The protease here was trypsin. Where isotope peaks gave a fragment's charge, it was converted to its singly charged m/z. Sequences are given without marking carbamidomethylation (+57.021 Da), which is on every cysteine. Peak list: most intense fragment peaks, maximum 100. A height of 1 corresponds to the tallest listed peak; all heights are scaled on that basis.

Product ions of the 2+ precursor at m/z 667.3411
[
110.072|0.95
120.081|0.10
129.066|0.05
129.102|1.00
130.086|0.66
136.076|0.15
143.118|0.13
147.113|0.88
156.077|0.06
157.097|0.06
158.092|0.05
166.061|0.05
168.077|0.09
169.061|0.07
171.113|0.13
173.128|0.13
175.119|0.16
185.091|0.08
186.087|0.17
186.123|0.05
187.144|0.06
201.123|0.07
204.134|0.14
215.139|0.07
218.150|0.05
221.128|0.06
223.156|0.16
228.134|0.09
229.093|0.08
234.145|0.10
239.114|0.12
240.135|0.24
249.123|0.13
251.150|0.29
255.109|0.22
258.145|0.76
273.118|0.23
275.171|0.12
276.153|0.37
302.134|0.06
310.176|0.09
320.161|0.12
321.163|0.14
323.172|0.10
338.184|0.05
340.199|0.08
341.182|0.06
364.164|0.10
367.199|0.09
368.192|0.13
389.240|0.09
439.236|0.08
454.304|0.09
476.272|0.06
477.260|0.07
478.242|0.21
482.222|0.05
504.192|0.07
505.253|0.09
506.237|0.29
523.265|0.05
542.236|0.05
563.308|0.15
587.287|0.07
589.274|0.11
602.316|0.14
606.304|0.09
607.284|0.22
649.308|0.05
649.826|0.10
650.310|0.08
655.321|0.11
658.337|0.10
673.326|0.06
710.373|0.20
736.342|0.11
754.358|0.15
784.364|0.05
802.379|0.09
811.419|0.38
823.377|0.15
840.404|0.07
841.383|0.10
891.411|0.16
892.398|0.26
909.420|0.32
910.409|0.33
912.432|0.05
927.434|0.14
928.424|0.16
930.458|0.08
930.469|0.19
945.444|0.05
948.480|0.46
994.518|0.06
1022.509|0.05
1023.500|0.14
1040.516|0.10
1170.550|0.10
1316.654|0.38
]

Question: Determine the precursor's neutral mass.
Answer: That works out to 1332.668 Da: (m/z − 1.00728) × 2.

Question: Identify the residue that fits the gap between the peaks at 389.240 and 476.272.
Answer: The distance between the peaks is 87.032, which fits the residue mass of serine (S), 87.032.

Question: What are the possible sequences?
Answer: QGSIHTFSSIEK (99%)

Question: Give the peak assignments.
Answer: 147.113 = y1, 276.153 = y2, 389.240 = y3, 476.272 = y4, 563.308 = y5, 710.373 = y6, 811.419 = y7, 948.480 = y8, 186.087 = b2, 273.118 = b3, 523.265 = b5, 945.444 = b9, 129.102 = y1-H2O, 130.086 = y1-NH3, 258.145 = y2-H2O, 930.469 = y8-H2O, 168.077 = b2-H2O, 169.061 = b2-NH3, 255.109 = b3-H2O, 368.192 = b4-H2O, 505.253 = b5-H2O, 506.237 = b5-NH3, 606.304 = b6-H2O, 607.284 = b6-NH3, 754.358 = b7-NH3, 840.404 = b8-H2O, 841.383 = b8-NH3, 927.434 = b9-H2O, 928.424 = b9-NH3, 1040.516 = b10-H2O, 1170.550 = b11-NH3, 158.092 = a2, 658.337 = precursor-H2O 2+, 173.128 = internal-SI-CO, 201.123 = internal-SI, 221.128 = internal-TF-CO, 223.156 = internal-IH-CO, 239.114 = internal-HT, 249.123 = internal-TF, 251.150 = internal-IH, 338.184 = internal-SIH, 110.072 = imm H, 120.081 = imm F

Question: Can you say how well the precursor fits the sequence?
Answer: The computed m/z is 667.3410; the error is therefore +0.2 ppm.

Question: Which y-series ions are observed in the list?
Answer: y1, y2, y3, y4, y5, y6, y7 and y8.